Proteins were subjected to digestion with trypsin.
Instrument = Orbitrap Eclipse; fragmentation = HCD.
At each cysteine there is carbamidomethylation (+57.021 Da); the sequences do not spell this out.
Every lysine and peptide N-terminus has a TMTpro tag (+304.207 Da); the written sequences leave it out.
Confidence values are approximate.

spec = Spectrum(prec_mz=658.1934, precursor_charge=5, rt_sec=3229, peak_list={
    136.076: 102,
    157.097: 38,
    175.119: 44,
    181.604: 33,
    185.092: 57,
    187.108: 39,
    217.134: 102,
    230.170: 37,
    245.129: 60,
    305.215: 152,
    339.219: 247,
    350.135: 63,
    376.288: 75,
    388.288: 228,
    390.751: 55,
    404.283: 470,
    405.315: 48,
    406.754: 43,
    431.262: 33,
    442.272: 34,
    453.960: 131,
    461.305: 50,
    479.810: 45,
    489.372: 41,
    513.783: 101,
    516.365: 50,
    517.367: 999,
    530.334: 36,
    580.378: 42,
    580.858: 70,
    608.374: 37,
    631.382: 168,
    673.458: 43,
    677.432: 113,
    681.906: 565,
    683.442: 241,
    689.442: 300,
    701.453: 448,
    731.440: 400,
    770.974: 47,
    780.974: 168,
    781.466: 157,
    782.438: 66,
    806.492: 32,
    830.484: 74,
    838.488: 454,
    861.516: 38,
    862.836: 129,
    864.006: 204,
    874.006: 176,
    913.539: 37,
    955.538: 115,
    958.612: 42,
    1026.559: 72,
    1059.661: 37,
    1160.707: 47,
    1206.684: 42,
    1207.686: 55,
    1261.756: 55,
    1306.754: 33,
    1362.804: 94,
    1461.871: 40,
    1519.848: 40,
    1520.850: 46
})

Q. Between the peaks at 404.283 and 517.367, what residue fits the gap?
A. The gap is 113.084, which matches leucine or isoleucine (L/I), residue mass 113.084.

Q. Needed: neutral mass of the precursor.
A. Result 3285.931 Da; calc: (m/z − 1.00728) × 5.

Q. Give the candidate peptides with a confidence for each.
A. VIPSPFKYADVVTTTTHKTLR [99%]

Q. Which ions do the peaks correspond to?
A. 175.12 y1, 958.61 y5, 479.81 y5++, 1059.66 y6, 530.33 y6++, 1160.71 y7, 580.86 y7++, 1261.76 y8, 631.38 y8++, 1362.80 y9, 681.91 y9++, 1461.87 y10, 731.44 y10++, 780.97 y11++, 838.49 y12++, 874.01 y13++, 955.54 y14++, 781.47 y15+++, 830.48 y16+++, 862.84 y17+++, 404.28 b1, 517.37 b2, 701.45 b4, 689.44 b7++, 770.97 b8++, 806.49 b9++, 864.01 b10++, 913.54 b11++, 683.44 b4-H2O, 376.29 a1, 489.37 a2, 673.46 a4, 157.10 int PS-CO, 185.09 int PS, 217.13 int PF-CO, 245.13 int PF, 350.14 int YAD, 580.38 int FK, 677.43 int PFK, 782.44 int KYAD, 861.52 int PSPFK, 1026.56 int PFKYAD, 136.08 imm Y, 305.22 whole tag

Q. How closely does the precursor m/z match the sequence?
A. With a calculated m/z of 658.1927, the error comes to +1.1 ppm.

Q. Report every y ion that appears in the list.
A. y1, y5, y6, y7, y8, y9, y10, y11, y12, y13, y14, y15, y16 and y17.

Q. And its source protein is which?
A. Serine hydroxymethyltransferase, mitochondrial (Shmt2, Q9CZN7), residues 263 to 283.

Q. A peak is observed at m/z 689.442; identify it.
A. m/z: 689.442 | Ion: b7++ | Description: the first 7 residues (VIPSPFK), charge 2+